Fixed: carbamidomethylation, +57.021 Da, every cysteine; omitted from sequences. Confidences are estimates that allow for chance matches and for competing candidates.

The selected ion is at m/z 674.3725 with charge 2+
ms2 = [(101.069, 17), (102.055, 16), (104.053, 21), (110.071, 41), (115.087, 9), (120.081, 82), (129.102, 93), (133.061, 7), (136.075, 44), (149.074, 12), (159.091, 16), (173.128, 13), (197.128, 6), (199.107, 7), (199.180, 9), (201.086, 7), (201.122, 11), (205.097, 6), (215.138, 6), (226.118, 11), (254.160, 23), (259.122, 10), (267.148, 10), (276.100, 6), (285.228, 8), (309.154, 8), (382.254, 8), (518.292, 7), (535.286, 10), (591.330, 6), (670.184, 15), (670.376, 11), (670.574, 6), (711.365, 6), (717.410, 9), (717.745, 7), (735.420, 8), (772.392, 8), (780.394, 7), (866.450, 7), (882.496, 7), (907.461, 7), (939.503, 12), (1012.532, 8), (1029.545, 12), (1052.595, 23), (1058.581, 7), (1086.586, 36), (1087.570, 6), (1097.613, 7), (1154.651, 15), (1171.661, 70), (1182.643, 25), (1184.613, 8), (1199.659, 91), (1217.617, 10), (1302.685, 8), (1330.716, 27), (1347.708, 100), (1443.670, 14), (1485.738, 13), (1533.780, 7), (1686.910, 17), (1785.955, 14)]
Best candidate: RPKPQQFFGLM-[Amidated] 0.99
Mods: amidation on the C-terminus; Explained intensity: 38%; Backbone bonds with an ion: 7 of 10; Protein: Protachykinin-1 (Tac1, P41539); Position in protein: 58-68; Taxon: Mus musculus; Precursor neutral mass: 1346.730 Da; Order not fixed by the main ion series: R1-P2, P4-Q6
Marked peaks: y1 = 149.074, b2 = 254.160, b3 = 382.254, b6 = 735.420, b7 = 882.496, b8 = 1029.545, b9 = 1086.586, b10 = 1199.659, b6-H2O = 717.410, b8-NH3 = 1012.532, b9-NH3++ = 535.286, b10-NH3 = 1182.643, b10-H2O++ = 591.330, a9 = 1058.581, a10 = 1171.661, imm M = 104.053, imm F = 120.081

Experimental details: Species: Mus musculus. Experimental condition: extract: 80% acetonitrile supernatant, HLB solid phase extraction, reduced and alkylated peptides. The experiment did not involve protease digestion of the sample. MS used: Q Exactive.